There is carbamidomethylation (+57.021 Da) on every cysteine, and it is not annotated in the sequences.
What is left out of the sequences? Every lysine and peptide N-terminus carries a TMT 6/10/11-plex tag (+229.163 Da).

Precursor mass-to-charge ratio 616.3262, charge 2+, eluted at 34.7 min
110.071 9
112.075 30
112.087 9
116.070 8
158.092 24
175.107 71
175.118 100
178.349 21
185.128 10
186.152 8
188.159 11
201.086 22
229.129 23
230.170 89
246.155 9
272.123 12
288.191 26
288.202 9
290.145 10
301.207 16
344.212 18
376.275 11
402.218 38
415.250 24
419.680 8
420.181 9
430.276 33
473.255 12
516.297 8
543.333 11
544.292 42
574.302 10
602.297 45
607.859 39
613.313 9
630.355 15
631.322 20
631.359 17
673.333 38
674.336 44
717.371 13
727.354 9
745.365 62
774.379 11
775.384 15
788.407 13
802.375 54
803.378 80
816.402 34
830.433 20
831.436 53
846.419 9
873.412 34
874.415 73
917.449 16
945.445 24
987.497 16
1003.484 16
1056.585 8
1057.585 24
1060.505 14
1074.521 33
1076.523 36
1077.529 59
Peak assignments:
- 175.118: y(1) +R
- 246.155: y(2) +A
- 430.276: y(4) +AL
- 630.355: y(6) +AE
- 830.433: y(8) +AE
- 402.218: b(2) +GD
- 473.255: b(3) +A
- 602.297: b(4) +E
- 673.333: b(5) +A
- 802.375: b(6) +E
- 873.412: b(7) +A
- 158.092: y(1)-NH3
- 229.129: y(2)-NH3
- 574.302: a(4)
- 774.379: a(6)
- 272.123: int AEA
- 112.087: Imm-R-NH3
- 230.170: intact tag
Rank 1: GDAEAEALAR
Chance of being right: 99%
Alternative assignments: n/a
Elemental formula: C48[13C]4H87N14[15N]O19
Error: -2.3 ppm
Source protein: Solute carrier family 12 member 9 (SLC12A9, Q9BXP2)
Location: 826-835
Taxon: Homo sapiens
Residues the ladder does not order: G1-D2

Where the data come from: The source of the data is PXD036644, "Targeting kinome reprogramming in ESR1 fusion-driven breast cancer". The study covers Homo sapiens and Mus musculus. Recorded for this sample: material: patient-derived xenograft tumor; clinical group: ER-positive breast cancer; fraction: 04. Protease for the digest: trypsin. The instrument was LTQ Orbitrap, and the fragmentation method was HCD.